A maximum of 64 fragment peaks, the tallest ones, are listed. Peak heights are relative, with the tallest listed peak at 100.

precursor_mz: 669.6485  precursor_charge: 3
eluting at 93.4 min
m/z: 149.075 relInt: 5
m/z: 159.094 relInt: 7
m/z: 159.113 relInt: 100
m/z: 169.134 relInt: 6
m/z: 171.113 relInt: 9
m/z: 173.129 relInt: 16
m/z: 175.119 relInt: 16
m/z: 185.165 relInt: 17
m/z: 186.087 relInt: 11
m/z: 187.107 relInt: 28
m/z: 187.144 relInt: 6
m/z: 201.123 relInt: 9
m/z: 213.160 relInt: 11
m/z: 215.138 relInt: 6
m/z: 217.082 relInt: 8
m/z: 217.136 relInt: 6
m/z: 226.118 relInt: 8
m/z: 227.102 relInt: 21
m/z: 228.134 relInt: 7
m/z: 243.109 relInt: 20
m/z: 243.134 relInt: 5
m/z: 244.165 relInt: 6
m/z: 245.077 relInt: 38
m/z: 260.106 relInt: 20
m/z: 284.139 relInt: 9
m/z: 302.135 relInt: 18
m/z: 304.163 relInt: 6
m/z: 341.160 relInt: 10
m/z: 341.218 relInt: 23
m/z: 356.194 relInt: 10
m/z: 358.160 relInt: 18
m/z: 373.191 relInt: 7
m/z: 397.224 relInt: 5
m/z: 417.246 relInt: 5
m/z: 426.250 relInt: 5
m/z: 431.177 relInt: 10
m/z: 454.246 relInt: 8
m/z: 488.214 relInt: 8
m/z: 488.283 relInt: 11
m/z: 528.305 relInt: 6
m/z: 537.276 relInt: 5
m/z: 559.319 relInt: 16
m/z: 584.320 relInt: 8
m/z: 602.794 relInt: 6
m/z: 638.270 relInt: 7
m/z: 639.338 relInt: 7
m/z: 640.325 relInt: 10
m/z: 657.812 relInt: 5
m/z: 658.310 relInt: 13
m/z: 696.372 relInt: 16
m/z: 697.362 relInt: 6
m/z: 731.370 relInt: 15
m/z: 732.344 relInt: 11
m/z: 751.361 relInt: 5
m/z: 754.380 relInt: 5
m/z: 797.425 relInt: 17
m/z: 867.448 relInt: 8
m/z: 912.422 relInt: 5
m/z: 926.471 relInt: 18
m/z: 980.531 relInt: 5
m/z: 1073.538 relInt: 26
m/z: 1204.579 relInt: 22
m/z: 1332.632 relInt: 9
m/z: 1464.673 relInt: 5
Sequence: SVDEIMQMFETHAALER (99%)
Mods: none
Calculated monoisotopic mass: 2005.9237 Da
Error: -0.0 ppm
Backbone bonds with an ion: 15 of 16
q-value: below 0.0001
Protein's organism: Myxococcus xanthus
Precursor neutral mass: 2005.924 Da
Peak identities: y1 = 175.119; y2 = 304.163; y3 = 417.246; y4 = 488.283; y5 = 559.319; y6 = 696.372; y7 = 797.425; y8 = 926.471; y9 = 1073.538; y9++ = 537.276; y10 = 1204.579; y10++ = 602.794; y11 = 1332.632; y12++ = 732.344; b2 = 187.107; b3 = 302.135; b4 = 431.177; y11-H2O++ = 657.812; y11-NH3++ = 658.310; a2 = 159.113; internal EI-CO = 215.138; internal DE-CO = 217.082; internal EI = 243.134; internal DE = 245.077; internal MQ = 260.106; internal DEI = 358.160; internal IMQ = 373.191
Looks chimeric with: IVQWGPWLGGQP (2+), giving b2 = 213.160; b3 = 341.218; b5 = 584.320; b7 = 867.448; b8 = 980.531

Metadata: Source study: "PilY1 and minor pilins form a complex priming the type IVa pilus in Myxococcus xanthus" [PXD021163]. The material is from Myxococcus xanthus DK 1622. Enzyme used for proteolysis: trypsin. The instrument used was Q Exactive.